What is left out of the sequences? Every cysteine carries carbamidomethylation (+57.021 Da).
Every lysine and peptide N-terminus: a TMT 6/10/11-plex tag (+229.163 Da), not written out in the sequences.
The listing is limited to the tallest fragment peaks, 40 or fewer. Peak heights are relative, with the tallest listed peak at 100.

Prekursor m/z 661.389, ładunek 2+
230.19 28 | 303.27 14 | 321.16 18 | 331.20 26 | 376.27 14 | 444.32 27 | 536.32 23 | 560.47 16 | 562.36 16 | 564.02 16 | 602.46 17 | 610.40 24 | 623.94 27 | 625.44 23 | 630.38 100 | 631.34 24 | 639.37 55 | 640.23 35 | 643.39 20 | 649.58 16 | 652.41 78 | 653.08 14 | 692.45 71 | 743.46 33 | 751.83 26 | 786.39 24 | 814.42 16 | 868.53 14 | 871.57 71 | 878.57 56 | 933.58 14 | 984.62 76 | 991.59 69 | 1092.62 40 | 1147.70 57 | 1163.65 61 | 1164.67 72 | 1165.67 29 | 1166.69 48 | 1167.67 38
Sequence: TLGELQLYR
Assignment confidence: 0.99
Monoisotopic mass: 1320.7604 Da
Share of listed intensity explained: 51%
Bond coverage: 7 of 8
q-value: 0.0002
Observed mass: 1320.763 Da
Residues the ladder does not order: G3-E4
Fragment assignments: 303.27 [a1] | 321.16 [y2-NH3] | 331.20 [b1] | 444.32 [b2] | 562.36 [y4-NH3] | 630.38 [b4] | 631.34 [b4 iso1] | 652.41 [precursor-H2O^2] | 692.45 [y5] | 743.46 [b5] | 871.57 [b6] | 878.57 [y7] | 984.62 [b7] | 991.59 [y8] | 1147.70 [b8]

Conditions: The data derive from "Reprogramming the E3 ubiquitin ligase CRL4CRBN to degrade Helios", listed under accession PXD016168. The biological material was derived from Homo sapiens. The study develops small-molecule molecular glues that reprogram the CRL4-CRBN E3 ligase to degrade the Treg transcription factor Helios. Global proteomics in Jurkat cells treated with DMSO (triplicate) or 1 µM of compound ALV1 or ALV2 for 4 hours assesses degradation selectivity, with all conditions multiplexed in one TMT 11-plex pool analysed as 24 fractions. Recorded for this sample: run type: fraction series; strain: Jurkat; material: cells; health: T-cell acute lymphoblastic leukemia cell line; time: 4 hours; tmt channels: vehicle (DMSO) x3, ALV1 1 µM, ALV2 1 µM; fraction: 9. Digestion of the proteins employed trypsin. How were the spectra acquired? On Orbitrap Fusion Lumos, using CID. Fragments were measured at unit resolution, so match them within 0.5 m/z.